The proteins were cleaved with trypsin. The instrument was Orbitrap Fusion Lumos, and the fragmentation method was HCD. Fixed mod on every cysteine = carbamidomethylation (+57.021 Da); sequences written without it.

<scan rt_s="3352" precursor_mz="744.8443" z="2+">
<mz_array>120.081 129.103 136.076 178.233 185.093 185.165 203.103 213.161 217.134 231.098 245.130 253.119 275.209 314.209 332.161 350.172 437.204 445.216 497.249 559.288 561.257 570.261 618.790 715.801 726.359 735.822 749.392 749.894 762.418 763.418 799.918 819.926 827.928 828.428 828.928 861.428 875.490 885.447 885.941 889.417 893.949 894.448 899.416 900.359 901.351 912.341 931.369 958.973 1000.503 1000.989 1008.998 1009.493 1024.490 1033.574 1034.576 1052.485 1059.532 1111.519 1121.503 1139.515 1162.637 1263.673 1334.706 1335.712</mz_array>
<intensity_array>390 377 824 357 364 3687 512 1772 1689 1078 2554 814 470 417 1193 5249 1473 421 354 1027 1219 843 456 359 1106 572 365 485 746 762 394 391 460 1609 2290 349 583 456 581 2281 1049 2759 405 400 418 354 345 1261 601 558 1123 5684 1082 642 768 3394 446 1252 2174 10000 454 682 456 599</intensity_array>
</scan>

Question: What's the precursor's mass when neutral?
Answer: Using (m/z − 1.00728) × 2, the mass is 1487.674 Da.

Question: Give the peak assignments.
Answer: 253.119 [y2] | 350.172 [y3] | 437.204 [y4] | 497.249 [b4] | 726.359 [b6] | 889.417 [b7] | 445.216 [b7(2+)] | 1052.485 [b8] | 1139.515 [b9] | 570.261 [b9(2+)] | 618.790 [b10(2+)] | 332.161 [y3-H2O] | 1121.503 [b9-H2O] | 561.257 [b9-H2O(2+)] | 861.428 [a7] | 1024.490 [a8] | 1111.519 [a9] | 185.093 [int. SP] | 217.134 [int. PF-CO] | 245.130 [int. PF] | 120.081 [imm F] | 136.076 [imm Y]

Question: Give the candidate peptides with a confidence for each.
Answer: RPQDTQYYSPFS
P(correct): 99%

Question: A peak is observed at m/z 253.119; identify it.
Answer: m/z 253.119 is identified as y2, representing the last 2 residues (FS), charge 1+.

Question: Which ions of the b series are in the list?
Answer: b4, b6, b7, b8, b9 and b10.